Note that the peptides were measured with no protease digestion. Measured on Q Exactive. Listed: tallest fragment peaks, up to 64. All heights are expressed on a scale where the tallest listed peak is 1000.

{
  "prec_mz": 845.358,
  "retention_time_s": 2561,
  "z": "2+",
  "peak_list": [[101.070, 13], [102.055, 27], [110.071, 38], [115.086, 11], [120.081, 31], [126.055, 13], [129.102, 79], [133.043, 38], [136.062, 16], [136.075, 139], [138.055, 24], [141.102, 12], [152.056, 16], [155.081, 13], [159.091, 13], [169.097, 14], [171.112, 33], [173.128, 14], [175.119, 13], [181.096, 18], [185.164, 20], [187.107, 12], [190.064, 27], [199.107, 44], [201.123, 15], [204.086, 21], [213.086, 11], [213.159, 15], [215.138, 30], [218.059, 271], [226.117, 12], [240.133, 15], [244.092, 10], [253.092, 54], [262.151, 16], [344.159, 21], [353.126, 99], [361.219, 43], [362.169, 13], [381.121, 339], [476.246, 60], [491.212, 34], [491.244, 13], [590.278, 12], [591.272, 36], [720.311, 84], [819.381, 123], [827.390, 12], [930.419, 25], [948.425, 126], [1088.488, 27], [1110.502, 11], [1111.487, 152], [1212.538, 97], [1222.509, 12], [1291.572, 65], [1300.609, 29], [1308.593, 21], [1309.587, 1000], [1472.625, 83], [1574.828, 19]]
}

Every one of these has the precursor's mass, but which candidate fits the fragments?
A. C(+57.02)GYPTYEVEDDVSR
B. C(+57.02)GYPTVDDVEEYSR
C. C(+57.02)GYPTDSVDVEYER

The answer is A.

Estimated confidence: 0.99
What each peak is:
102.055 → Imm-E
133.043 → a1
136.075 → Imm-Y
169.097 → internal VS-H2O
171.112 → internal PT-CO
175.119 → y1
181.096 → internal PT-H2O
187.107 → internal VS
190.064 → a2
199.107 → internal PT
218.059 → b2
262.151 → y2
344.159 → internal YPT-H2O
353.126 → a3
361.219 → y3
362.169 → internal YPT
381.121 → b3
476.246 → y4
491.212 → internal PTYE
590.278 → internal PTYEV
591.272 → y5
720.311 → y6
819.381 → y7
930.419 → y8-H2O
948.425 → y8
1111.487 → y9
1212.538 → y10
1291.572 → y11-H2O
1309.587 → y11